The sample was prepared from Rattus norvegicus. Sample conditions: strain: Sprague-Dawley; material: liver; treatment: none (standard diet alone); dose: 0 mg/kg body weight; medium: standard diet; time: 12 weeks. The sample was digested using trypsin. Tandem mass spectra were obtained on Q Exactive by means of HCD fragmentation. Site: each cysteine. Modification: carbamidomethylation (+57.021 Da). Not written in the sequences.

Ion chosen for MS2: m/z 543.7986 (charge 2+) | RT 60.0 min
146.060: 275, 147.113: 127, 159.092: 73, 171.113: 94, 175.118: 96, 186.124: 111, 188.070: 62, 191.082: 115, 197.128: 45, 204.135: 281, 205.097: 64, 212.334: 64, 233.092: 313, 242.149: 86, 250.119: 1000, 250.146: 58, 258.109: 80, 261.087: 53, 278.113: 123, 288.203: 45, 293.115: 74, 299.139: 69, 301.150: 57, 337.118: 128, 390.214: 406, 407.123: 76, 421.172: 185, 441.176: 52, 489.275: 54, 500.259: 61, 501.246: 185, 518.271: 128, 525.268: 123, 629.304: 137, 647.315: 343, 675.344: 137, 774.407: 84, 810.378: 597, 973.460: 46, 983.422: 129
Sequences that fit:
1. LGAAVADSGIGR (90%)
Theoretical neutral mass: 1085.5829 Da | Error: -0.3 ppm | Explained intensity: 9% | Backbone bonds with an ion: 6 of 11 | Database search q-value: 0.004 | Neutral mass: 1085.583 Da | Order not shown by the fragments: L1-G2, A6-D7, S8-G11
Ion assignments:
mz,ion
675.344,y7
175.118,y1
171.113,b2
242.149,b3
774.407,y8
489.275,y5
Likely co-fragmented peptide: NYYEQWGK (2+, m/z 544.25): y1 147.113, y2 204.135, b2 278.113, y3 390.214, b3 441.176, y4 518.271, y5 647.315, y6 810.378